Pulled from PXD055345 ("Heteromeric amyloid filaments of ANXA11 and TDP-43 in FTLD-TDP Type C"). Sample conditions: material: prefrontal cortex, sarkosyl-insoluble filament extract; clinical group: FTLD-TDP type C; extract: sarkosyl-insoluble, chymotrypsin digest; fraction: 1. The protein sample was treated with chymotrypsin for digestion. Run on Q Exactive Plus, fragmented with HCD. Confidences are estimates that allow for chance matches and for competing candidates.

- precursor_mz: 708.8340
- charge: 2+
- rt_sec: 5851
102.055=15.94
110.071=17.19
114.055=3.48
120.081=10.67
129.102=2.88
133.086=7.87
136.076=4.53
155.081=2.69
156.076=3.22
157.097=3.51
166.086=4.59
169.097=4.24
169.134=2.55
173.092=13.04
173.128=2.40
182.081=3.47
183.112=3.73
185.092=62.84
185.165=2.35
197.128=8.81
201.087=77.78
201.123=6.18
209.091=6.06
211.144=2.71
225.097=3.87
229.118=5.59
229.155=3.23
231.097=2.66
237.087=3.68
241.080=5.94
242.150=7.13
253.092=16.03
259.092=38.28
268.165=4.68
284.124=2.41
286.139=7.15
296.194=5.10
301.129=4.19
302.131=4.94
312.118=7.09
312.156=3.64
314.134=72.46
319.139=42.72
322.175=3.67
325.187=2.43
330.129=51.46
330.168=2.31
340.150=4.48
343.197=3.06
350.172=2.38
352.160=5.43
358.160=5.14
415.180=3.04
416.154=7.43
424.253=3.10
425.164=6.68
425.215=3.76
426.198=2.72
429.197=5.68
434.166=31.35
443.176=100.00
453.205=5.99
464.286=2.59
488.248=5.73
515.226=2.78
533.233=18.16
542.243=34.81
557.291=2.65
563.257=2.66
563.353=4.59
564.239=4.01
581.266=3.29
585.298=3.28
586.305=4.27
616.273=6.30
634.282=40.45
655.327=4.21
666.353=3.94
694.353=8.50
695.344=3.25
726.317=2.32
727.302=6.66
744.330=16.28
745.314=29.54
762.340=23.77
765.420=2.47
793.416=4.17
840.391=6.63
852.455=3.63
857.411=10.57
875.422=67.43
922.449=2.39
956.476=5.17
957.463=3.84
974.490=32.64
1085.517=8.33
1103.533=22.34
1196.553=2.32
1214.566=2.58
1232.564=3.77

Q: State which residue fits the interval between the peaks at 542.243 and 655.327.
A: gap=113.084; residue=leucine or isoleucine (L/I); residue mass=113.084

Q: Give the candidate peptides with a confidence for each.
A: (ac)-AAEEVLQTVDHY [99%]

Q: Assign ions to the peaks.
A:
182.08 → y(1)
319.14 → y(2)
434.17 → y(3)
533.23 → y(4)
634.28 → y(5)
762.34 → y(6)
875.42 → y(7)
974.49 → y(8)
1103.53 → y(9)
114.06 → b(1)
185.09 → b(2)
314.13 → b(3)
443.18 → b(4)
542.24 → b(5)
655.33 → b(6)
301.13 → y(2)-H2O
416.15 → y(3)-H2O
515.23 → y(4)-H2O
616.27 → y(5)-H2O
744.33 → y(6)-H2O
745.31 → y(6)-NH3
857.41 → y(7)-H2O
956.48 → y(8)-H2O
957.46 → y(8)-NH3
1085.52 → y(9)-H2O
1214.57 → y(10)-H2O
425.16 → b(4)-H2O
157.10 → a(2)
286.14 → a(3)
415.18 → a(4)
173.09 → internal AE-CO
173.13 → internal TV-CO
183.11 → internal TV-H2O
201.09 → internal AE
201.12 → internal TV
225.10 → internal DH-CO
229.12 → internal EV
231.10 → internal EE-CO
241.08 → internal EE-H2O
242.15 → internal LQ
253.09 → internal DH
259.09 → internal EE
312.12 → internal AEE-H2O
325.19 → internal LQT-H2O
330.13 → internal AEE
340.15 → internal EEV-H2O
343.20 → internal LQT
352.16 → internal VDH
358.16 → internal EEV
429.20 → internal AEEV
453.21 → internal TVDH
102.06 → imm. E
110.07 → imm. H
136.08 → imm. Y